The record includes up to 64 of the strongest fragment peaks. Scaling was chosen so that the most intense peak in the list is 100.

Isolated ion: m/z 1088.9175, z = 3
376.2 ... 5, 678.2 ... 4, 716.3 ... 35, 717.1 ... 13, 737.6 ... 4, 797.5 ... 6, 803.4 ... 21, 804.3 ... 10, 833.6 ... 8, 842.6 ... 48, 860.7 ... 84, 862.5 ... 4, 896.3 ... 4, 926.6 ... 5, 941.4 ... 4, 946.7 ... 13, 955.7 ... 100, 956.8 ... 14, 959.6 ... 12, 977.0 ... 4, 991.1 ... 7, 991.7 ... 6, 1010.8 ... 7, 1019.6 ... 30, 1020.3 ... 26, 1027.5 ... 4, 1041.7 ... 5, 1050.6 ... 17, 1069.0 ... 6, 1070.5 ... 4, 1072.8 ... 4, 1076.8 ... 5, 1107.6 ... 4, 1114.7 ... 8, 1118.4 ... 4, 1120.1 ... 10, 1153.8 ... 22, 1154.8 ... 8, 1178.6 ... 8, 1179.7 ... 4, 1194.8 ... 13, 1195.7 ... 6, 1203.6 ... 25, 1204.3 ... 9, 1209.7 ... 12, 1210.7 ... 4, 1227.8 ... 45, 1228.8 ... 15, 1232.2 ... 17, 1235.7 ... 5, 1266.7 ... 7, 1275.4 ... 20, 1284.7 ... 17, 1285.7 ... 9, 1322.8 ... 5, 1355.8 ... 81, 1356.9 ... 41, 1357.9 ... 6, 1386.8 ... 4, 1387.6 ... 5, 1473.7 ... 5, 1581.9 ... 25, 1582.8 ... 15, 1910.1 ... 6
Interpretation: (+229.16)-PSALAQETSLGAPEPLSGEQLVGSPQDK(+229.16) (prob. 0.99)
Modified residues: a TMT 6/10/11-plex tag on the N-terminus and a TMT 6/10/11-plex tag on K28; Chemical formula: C136[13C]8H236N34[15N]2O49; Monoisotopic mass: 3263.7291 Da; Error: +0.5 ppm; Intensity explained: 77%; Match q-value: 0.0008; Taxon: Homo sapiens; Order not shown by the fragments: P1-Q6, P13-E14, P15-L16, G18-Q20, P25-D27
Assigned peaks:
376.2: y1
716.3: y4
717.1: y4 isotope
737.6: y12^2+
797.5: b6
803.4: y5
804.3: y5 isotope
833.6: y14-H2O^2+
842.6: y14^2+
860.7: y6
926.6: b7
946.7: y16-H2O^2+
955.7: y16^2+
959.6: y7
991.1: y17^2+
1019.6: y18^2+
1027.5: b8
1072.8: y8
1114.7: b9
1153.8: b21^2+
1203.6: b22^2+
1209.7: b10-H2O
1227.8: b10
1228.8: b10 isotope
1275.4: b24^2+
1284.7: b11
1285.7: b11 isotope
1355.8: b12
1356.9: b12 isotope
1386.8: y11
1473.7: y12
1581.9: b14
1582.8: b14 isotope
1910.1: y16

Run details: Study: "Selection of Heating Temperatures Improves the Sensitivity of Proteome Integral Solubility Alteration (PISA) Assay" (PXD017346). The sample is from Homo sapiens. Sample details: material: cell line lysate. Protein cleavage by trypsin. Data were collected with CID fragmentation on Orbitrap Fusion. Expect fragment mass errors of up to 0.5 m/z.